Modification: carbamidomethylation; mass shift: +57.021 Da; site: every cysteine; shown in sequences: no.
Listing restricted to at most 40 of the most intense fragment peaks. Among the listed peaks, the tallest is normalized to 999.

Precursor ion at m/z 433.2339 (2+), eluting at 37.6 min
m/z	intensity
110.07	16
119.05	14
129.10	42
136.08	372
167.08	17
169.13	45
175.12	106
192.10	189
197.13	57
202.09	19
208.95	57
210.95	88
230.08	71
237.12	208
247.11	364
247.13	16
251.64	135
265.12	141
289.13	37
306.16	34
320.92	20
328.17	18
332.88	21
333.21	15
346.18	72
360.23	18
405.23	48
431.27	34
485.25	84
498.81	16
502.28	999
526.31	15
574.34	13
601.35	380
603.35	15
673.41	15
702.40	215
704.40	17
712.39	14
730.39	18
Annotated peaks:
y1: 175.12
y2: 306.16
y3: 405.23
y4: 502.28
y4^2+: 251.64
y5: 601.35
y6: 702.40
b2: 265.12
y2-NH3: 289.13
y4-NH3: 485.25
b2-H2O: 247.11
b3-H2O: 346.18
a2: 237.12
internal VP-CO: 169.13
internal VP: 197.13
internal PVM: 328.17
imm(Y): 136.08
Assignment: YTVPVMR (very strong)
Modified residues: none | Matched intensity: 81% | Species: Homo sapiens | Measured neutral mass: 864.453 Da

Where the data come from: Sample from Homo sapiens. Cleaved with trypsin. These are HCD spectra.